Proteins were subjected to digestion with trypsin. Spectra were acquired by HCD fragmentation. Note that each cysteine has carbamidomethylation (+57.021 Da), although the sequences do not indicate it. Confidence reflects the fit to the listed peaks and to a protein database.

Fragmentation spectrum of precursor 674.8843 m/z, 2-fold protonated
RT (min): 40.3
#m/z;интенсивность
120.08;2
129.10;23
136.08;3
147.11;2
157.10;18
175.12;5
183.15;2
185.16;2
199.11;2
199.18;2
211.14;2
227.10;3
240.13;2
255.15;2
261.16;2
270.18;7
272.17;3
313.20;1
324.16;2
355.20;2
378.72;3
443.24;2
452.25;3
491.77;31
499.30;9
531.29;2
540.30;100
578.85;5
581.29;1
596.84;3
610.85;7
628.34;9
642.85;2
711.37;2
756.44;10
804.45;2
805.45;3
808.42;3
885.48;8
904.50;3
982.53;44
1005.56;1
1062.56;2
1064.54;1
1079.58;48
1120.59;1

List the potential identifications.
1) [+43.0058]-ILPPEKEGGLPR - very high

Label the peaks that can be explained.
y_10++	540.30
y_10	1079.58
y_9	982.53
y_9++	491.77
a_1	129.10
b_1	157.10
y_7	756.44
y_6	628.34
y_5	499.30
y_8	885.48
b_2	270.18
y_1	175.12
y_2	272.17
y_11++	596.84
int. PPEK	452.25
y_7++	378.72
int. PE	227.10
int. LP-CO	183.15
int. PPE	324.16
y_2-NH3	255.15
y_10-NH3	1062.56
y_8++	443.24
int. PE-CO	199.11
y_10-H2O++	531.29
int. PEK	355.20
int. LP	211.14
int. PPEKE	581.29

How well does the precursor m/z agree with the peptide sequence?
Taking 674.8828 as the calculated m/z, the error equals +2.2 ppm.

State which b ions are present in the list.
b1 and b2.

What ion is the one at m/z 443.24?
m/z 443.24, ion y_8++, the last 8 residues (EKEGGLPR), charge 2+.